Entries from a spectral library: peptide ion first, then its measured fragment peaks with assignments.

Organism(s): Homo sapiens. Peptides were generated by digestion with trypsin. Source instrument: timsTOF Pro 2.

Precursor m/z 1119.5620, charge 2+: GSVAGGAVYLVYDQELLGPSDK
363.197 1
429.195 2 y4-17
446.225 5 y4
475.258 2
476.171 2
482.238 3 b7-18
489.302 1
500.241 3 b7
503.243 15 y5
520.267 2
559.164 1
563.300 2
582.277 4
599.313 5 b8
616.334 9 y6
617.320 3
632.326 2
705.362 3
729.410 2 y7
745.368 1
762.378 10 b9
772.760 1
781.486 1
836.400 2
852.606 2
853.381 1
858.453 3 y8
858.573 1
863.437 2
875.484 5
901.273 2
912.408 2
917.489 4
956.504 3 b11-18
962.514 2
974.528 6 b11
986.587 4
998.510 2
1004.426 2
1009.510 2
1021.409 2
1032.926 1
1045.033 2
1048.034 2
1073.375 1
1087.529 1
1096.594 2
1101.541 7 y10
1103.922 2
1110.558 4 parent-18^2
1115.007 2
1122.438 3
1154.525 2
1264.458 2
1264.617 4 y11
1267.618 2
1285.930 1
1304.104 3
1363.663 9 y12
1621.789 2 y14-18
1632.759 1
1656.817 2
2044.971 4
2238.115 100 parent
Posterior probability: 99%

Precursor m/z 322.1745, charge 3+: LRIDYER
242.196 5 a2
252.099 6
253.165 42 b2-17
254.172 10
265.122 7
269.127 8
270.190 24 b2
286.152 17 y2-18
287.138 4 y2-17
296.208 8
304.161 32 y2
313.231 11
324.174 4
338.156 4
355.279 11 a3
369.197 14
385.220 39 internal-RID
395.206 5
400.297 6
413.216 10
426.315 37
427.731 5
432.192 10
433.205 5
450.197 13 y3-17
461.256 7
467.222 100 y3
477.209 12
485.259 8
498.301 95 b4
501.220 9
503.292 8
520.269 4
530.273 5
532.264 8
543.302 8
548.282 16 internal-RIDY
550.261 6
564.239 18 y4-18
565.235 9
567.270 4
569.280 5
578.256 5
582.247 68 y4
592.232 22
595.271 10
632.318 10
649.326 19
659.304 7
661.307 14
677.325 30 y5-18
678.320 7 y5-17
680.355 7
695.333 41 y5
705.315 10
707.325 6
765.574 5
774.380 8
792.391 9
834.402 13 y6-17
851.440 31 y6
861.414 5
1093.422 7
1229.587 7
Posterior probability: 99%